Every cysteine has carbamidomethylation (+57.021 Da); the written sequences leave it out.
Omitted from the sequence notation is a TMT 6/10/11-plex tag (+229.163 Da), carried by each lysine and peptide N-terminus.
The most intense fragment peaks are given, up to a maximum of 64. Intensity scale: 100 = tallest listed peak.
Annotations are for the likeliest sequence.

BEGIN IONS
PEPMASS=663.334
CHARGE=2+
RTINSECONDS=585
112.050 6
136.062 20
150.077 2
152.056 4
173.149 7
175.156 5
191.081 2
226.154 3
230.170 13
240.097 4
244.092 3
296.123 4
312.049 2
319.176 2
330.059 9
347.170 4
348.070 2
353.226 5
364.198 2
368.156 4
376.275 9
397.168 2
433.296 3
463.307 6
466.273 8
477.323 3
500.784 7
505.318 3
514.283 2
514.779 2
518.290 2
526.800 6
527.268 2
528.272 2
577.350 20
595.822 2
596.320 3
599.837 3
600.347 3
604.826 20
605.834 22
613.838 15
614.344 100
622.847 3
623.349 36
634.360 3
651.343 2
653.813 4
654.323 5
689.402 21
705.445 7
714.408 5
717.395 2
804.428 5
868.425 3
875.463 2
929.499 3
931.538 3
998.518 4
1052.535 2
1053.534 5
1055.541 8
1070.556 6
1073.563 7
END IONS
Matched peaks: 376.275 y1; 433.296 y2; 577.350 y4; 714.408 y5; 929.499 y8; 397.168 b1; 514.283 b4-H3PO4; 651.343 b5-H3PO4; 614.344 precursor-H3PO4++; 654.323 precursor-H2O++; 230.170 intact tag
Ranked matches:
1. S[+79.9663]GSAHGSGK, 0.98
Calculated mass: 1324.6542 Da | Intensity explained: 34% | Bonds covered: 5 of 8 | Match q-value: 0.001 | Protein match: Transformer-2 protein homolog beta (TRA2B, P62995) | Protein positions: 20-28 | Observed mass: 1324.653 Da

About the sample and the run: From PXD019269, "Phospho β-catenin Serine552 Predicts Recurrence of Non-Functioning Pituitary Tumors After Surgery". Sample source (organism): Homo sapiens. For digestion, trypsin was used. Instrument = LTQ Orbitrap; fragmentation = HCD.